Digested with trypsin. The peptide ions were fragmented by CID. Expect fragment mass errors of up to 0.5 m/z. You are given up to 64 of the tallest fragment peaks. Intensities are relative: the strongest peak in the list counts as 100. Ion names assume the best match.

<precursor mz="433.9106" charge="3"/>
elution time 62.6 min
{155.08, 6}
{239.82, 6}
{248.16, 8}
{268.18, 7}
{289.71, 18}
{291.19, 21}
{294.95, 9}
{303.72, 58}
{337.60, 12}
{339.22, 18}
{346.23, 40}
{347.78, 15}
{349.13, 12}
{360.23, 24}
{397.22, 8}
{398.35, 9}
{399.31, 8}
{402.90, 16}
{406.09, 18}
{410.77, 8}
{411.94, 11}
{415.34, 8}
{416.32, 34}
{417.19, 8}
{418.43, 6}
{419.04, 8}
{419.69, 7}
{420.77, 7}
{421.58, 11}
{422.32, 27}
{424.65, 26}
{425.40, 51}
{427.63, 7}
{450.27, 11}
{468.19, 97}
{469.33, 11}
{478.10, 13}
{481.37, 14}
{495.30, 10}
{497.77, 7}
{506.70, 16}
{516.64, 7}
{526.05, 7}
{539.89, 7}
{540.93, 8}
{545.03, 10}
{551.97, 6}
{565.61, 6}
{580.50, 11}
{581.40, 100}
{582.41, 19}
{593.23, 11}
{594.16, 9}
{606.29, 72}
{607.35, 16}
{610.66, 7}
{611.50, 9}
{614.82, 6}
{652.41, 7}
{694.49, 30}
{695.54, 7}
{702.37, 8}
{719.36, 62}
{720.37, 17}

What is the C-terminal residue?
K, that is, lysine.

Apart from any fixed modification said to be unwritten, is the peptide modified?
Yes, modified as follows: a heavy SILAC label on K11.

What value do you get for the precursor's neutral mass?
The calculation (m/z − 1.00728) × 3 returns 1298.710 Da.

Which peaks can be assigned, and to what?
y1 at 155.08; b5(2+) at 291.19; b3 at 339.22; y6(2+) at 360.23; y3 at 406.09; y7(2+) at 424.65; y8(2+) at 481.37; b5 at 581.40; b5 iso1 at 582.41; b6 at 652.41; y6 at 719.36; y6 iso1 at 720.37

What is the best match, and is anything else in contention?
* IQPIEAELNHK[+8.0142]: 98%

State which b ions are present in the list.
b3, b5 and b6.